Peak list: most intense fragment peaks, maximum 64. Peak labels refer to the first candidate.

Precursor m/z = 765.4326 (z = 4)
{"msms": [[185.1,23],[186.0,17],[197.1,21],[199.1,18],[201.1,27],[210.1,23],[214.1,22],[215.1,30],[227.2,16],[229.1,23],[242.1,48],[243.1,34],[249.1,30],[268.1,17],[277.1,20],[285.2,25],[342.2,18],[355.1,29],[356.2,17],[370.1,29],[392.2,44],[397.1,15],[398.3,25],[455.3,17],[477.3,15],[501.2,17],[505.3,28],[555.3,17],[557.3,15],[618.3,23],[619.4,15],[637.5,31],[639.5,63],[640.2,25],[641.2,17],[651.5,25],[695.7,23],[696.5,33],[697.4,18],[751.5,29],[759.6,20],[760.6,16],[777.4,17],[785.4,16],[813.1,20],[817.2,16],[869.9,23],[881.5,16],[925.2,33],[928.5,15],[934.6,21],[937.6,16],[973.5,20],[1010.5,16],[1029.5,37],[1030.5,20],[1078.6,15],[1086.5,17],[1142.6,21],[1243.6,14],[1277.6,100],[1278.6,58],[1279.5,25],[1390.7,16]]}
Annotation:
501.2 y4
637.5 y5 +K[+8.0142]
881.5 y7 +ED
1010.5 y8 +E
1277.6 y11 +PGL
639.5 y11++
1390.7 y12 +L
937.6 y16++
277.1 b2 +LY
392.2 b3 +D
505.3 b4 +I
618.3 b5 +I
973.5 b8 +LQN
1086.5 b9 +L
249.1 a2
477.3 a4
928.5 y24+++ or y16-H2O++
1278.6 y11 M+1
Candidates:
  LYDIILQNLVELLQLPGLEEDK[+8.0142]AFQK[+8.0142] | 99%
Mods: a heavy SILAC label on K22 and a heavy SILAC label on K26 | Theoretical neutral mass: 3057.6973 Da | Bonds covered: 13 of 25 | Protein: Signal recognition particle subunit SRP68 (SRP68, Q9UHB9) | Position in protein: 427-452

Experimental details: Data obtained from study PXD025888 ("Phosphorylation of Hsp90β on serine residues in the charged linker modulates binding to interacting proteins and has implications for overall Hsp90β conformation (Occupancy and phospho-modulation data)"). Species sampled: Homo sapiens. MS instrument: Orbitrap Fusion. Fragment tolerance: 0.5 m/z.